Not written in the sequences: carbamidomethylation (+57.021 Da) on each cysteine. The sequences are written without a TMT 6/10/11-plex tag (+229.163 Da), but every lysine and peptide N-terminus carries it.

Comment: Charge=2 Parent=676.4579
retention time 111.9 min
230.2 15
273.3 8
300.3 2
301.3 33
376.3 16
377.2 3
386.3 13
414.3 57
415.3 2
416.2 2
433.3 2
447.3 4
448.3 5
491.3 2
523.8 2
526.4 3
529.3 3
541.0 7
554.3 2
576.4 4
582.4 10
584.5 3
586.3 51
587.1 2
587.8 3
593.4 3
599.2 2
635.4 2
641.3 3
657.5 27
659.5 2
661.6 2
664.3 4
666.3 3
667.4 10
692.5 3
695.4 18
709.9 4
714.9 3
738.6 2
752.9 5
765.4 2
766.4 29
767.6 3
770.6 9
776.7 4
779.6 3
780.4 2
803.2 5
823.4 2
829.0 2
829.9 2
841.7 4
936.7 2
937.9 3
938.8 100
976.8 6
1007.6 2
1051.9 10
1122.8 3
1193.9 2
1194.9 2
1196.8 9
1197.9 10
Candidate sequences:
1) ALPALAPIK: 99%
Molecular formula: C59[13C]8H116N12[15N]2O14 | Calculated mass: 1350.9005 Da | Precursor error: +0.6 ppm | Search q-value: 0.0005 | Protein: Lupus La protein (PAPYR_6910, A0ABQ8UE43) | Position in protein: 17-25 | Neutral mass: 1350.901 Da | Residues the ladder does not order: P7-I8
What each peak is: {"938.8": "y7", "414.3": "b2", "586.3": "y3", "301.3": "b1", "766.4": "b6", "657.5": "y4", "695.4": "b5", "376.3": "y1", "386.3": "a2", "582.4": "b4", "667.4": "p-H2O(2+)", "1051.9": "y8", "770.6": "y5", "273.3": "a1", "976.8": "b8", "841.7": "y6", "377.2": "y1 13C", "767.6": "b6 13C", "526.4": "y8(2+)", "415.3": "b2 13C"}

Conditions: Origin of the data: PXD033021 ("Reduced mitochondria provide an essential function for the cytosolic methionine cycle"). Species: Paratrimastix pyriformis. Recorded for this sample: material: cells; tmt channels: differential centrifugation subcellular fractions (LOPIT). Digestion protease: trypsin. Fragmentation: CID; instrument: Orbitrap Fusion. Fragments were measured at unit resolution, so match them within 0.5 m/z.